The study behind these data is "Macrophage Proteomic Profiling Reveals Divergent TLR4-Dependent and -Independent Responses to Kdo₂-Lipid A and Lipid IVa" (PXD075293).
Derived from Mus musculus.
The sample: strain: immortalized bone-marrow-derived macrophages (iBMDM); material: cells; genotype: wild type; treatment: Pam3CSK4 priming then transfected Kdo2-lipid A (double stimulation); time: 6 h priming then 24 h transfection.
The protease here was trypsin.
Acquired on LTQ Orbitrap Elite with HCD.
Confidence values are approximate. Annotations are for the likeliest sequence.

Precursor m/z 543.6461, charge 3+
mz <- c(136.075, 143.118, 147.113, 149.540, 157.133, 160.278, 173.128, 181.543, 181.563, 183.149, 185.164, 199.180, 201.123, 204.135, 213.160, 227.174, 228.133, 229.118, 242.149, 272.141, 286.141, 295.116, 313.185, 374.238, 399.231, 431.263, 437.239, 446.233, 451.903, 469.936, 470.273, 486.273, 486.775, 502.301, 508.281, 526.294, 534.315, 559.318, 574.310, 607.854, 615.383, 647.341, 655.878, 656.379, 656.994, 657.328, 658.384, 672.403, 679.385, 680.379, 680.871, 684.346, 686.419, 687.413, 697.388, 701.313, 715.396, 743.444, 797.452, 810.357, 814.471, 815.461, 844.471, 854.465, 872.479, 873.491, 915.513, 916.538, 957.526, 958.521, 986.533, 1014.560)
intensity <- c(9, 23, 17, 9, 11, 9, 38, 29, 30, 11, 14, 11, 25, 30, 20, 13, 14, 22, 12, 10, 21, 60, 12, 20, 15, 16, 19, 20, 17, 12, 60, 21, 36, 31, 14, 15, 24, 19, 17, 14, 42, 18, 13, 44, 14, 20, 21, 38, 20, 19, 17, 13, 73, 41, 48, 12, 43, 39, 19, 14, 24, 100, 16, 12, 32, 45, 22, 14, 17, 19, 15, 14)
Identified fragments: 147.113 -> y1 +K, 374.238 -> y3 +NL, 502.301 -> y4 +Q, 615.383 -> y5 +L, 686.419 -> y6 +A, 815.461 -> y7 +E, 715.396 -> b6, 814.471 -> b7 +V, 1014.560 -> b9 +EA, 697.388 -> b6-H2O, 797.452 -> b7-NH3, 399.231 -> b7-NH3++, 143.118 -> a1, 313.185 -> internal ALQ
Peptide candidates:
* [+57.0215]-IKDLSTVEALQNLK - 0.30
* IK[+57.0215]DLSTVEALQNLK - 0.30
* IKD[+57.0215]LSTVEALQNLK - 0.10
The doubt is over which residue is modified.
Neutral mass: 1627.916 Da